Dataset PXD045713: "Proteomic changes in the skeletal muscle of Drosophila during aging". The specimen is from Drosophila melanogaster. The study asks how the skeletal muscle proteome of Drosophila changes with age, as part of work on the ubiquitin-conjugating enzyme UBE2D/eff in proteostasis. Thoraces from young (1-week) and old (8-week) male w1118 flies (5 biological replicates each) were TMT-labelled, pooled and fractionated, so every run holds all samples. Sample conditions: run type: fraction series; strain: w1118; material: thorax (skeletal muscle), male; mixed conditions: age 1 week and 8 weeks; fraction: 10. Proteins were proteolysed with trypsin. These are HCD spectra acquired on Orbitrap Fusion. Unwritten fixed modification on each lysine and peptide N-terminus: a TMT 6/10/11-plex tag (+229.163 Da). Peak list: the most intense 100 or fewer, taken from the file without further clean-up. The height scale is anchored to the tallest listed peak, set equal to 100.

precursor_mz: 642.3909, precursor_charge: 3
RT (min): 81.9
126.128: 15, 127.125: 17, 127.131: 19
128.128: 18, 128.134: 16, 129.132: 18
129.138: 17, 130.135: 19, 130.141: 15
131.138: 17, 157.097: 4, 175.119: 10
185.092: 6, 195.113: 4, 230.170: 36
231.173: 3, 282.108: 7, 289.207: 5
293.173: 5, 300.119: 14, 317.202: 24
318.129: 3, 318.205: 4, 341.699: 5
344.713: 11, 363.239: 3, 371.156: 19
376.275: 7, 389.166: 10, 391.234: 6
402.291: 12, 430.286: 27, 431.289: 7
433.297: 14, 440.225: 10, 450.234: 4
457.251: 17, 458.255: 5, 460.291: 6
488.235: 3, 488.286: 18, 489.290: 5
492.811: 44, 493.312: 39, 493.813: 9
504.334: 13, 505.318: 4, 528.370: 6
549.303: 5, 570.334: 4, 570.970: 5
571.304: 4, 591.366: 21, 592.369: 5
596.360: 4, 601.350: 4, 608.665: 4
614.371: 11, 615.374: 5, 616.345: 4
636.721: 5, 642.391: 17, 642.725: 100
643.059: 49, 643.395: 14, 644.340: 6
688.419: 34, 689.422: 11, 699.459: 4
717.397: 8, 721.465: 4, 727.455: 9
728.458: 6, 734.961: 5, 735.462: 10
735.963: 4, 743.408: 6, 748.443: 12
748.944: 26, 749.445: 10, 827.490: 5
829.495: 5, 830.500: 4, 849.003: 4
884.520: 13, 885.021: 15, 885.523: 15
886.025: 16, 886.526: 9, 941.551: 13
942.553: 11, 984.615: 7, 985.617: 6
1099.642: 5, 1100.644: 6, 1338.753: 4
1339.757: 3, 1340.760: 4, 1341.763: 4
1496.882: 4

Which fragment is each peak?
175.119: y1, 457.251: y4, 984.615: y7, 492.811: y7++, 1099.642: y8, 748.443: y12++, 317.202: b1, 430.286: b2, 614.371: b4, 727.455: b5, 941.551: b7, 734.961: b10++, 440.225: y4-NH3, 596.360: b4-H2O, 289.207: a1, 402.291: a2, 699.459: a5, 636.721: prec-NH3+++, 642.391: prec+++, 528.370: int GLK, 643.395: int DGLK, 230.170: tag ion, 126.128: tag reporter, 127.125: tag reporter, 127.131: tag reporter, 128.128: tag reporter, 128.134: tag reporter, 129.132: tag reporter, 129.138: tag reporter, 130.135: tag reporter, 130.141: tag reporter, 131.138: tag reporter, 231.173: tag ion 13C, 318.205: b1 13C, 431.289: b2 13C, 458.255: y4 13C, 493.312: y7++ 13C, 493.813: y7++ 13C2, 615.374: b4 13C, 728.458: b5 13C, 942.553: b7 13C, 985.617: y7 13C, 1100.644: y8 13C

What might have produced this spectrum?
1. SIPSLVDGLKPGQR (0.99)